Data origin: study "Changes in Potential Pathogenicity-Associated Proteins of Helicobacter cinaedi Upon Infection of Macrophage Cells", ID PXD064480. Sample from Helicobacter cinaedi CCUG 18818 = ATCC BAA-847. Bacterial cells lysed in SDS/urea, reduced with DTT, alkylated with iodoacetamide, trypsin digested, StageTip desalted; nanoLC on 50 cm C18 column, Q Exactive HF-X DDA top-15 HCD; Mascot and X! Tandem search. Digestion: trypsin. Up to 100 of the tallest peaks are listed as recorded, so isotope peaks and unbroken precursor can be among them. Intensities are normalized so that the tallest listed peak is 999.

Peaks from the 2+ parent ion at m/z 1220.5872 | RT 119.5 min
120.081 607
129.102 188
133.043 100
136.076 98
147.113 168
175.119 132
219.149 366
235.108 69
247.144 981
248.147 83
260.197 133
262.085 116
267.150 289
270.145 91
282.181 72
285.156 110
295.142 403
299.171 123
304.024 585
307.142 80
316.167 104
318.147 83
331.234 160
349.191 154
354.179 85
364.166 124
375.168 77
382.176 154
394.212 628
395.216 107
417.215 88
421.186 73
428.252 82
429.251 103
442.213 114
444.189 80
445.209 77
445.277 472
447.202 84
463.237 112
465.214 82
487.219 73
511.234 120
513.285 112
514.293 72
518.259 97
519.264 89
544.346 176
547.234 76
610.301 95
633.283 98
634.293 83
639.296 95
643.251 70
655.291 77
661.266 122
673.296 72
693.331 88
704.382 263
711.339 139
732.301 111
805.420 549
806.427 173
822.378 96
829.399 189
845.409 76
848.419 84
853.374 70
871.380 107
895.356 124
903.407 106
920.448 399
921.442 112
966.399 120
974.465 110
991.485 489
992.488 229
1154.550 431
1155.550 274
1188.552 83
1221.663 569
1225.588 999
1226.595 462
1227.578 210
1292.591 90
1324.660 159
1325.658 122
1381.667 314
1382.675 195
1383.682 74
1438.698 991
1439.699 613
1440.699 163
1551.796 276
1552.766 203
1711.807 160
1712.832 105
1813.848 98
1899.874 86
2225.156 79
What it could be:
1) VFFFSTC[Carbamidomethyl]LGGVAYADTC[Carbamidomethyl]VNAIK: almost certain, 99%
Mods: carbamidomethylation on C7 and carbamidomethylation on C17
Calculated mass: 2439.1603 Da
Mass error: -0.2 ppm
Intensity explained: 70%
Bonds covered: 19 of 21
Source protein: Cysteine-rich domain protein (HCBAA847_0306, A0AAI8QFF7)
Protein positions: 3-24
Taxon: Helicobacter cinaedi
Precursor neutral mass: 2439.160 Da
Order not shown by the fragments: V1-F2, S5-T6
Peak labels: 120.081 Imm-F, 129.102 y1-18, 133.043 Imm-C(cam), 136.076 Imm-Y, 147.113 y1, 219.149 a2, 235.108 int. FS, 247.144 b2, 248.147 b2+i, 260.197 y2, 262.085 int. TC[Carbamidomethyl], 267.150 int. FF-28, 285.156 int. VNA, 295.142 int. FF, 299.171 int. NAI, 331.234 y3, 364.166 int. FFS-18, 375.168 int. TC[Carbamidomethyl]L, 382.176 int. FFS, 394.212 b3, 395.216 b3+i, 428.252 y4-17, 442.213 int. FFF, 445.277 y4, 544.346 y5, 610.301 b5-18, 704.382 y6, 711.339 b6-18, 805.420 y7, 806.427 y7+i, 871.380 b7-18, 920.448 y8, 974.465 y9-17, 991.485 y9, 992.488 y9+i, 1154.550 y10, 1155.550 y10+i, 1225.588 y11, 1226.595 y11+i, 1324.660 y12, 1325.658 y12+i, 1381.667 y13, 1382.675 y13+i, 1383.682 y13+2i, 1438.698 y14, 1439.699 y14+i, 1440.699 y14+2i, 1551.796 y15, 1711.807 y16, 1899.874 y18